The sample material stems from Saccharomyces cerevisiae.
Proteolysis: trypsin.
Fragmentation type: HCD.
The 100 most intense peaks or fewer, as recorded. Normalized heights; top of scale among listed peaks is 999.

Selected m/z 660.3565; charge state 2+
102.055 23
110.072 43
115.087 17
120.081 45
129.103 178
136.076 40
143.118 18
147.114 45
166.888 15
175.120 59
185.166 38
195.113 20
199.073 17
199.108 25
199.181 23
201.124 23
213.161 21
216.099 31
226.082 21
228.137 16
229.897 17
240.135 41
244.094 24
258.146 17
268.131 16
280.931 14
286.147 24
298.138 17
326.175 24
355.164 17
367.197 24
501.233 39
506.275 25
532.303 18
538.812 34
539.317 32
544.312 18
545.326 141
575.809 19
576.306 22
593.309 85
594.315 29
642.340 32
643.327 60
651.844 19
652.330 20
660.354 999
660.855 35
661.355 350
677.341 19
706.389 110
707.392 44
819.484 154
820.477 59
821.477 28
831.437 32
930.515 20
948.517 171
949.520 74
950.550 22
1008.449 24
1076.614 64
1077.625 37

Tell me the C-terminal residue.
Residue: arginine (R).

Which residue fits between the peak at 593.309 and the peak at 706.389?
The two peaks differ by 113.080; this matches leucine or isoleucine (L/I), residue mass 113.084.

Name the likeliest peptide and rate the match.
1. NEKELLSTVMR	confident, 99%

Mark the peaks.
175.120 = y1, 506.275 = y4, 593.309 = y5, 706.389 = y6, 819.484 = y7, 948.517 = y8, 1076.614 = y9, 538.812 = y9++, 244.094 = b2, 501.233 = b4, 930.515 = y8-H2O, 226.082 = b2-H2O, 355.164 = b3-NH3, 216.099 = a2, 651.844 = precursor-NH3++, 660.354 = precursor++, 201.124 = internal LS, 240.135 = internal EK-H2O, 258.146 = internal EK, 102.055 = immonium E, 539.317 = y9++ isotope, 594.315 = y5 isotope, 660.855 = precursor++ isotope, 707.392 = y6 isotope, 949.520 = y8 isotope, 1077.625 = y9 isotope

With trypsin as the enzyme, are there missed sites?
The missed-cleavage count is 1, with no cut after K3.

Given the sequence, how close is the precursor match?
That is an error of +5.3 ppm, since the calculated m/z is 660.3530.

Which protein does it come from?
Mitochondrial outer membrane protein OM45 (OM45, P16547), residues 150 to 160.

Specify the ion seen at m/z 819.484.
The ion y7 accounts for m/z 819.484: the last 7 residues (LLSTVMR), charge 1+.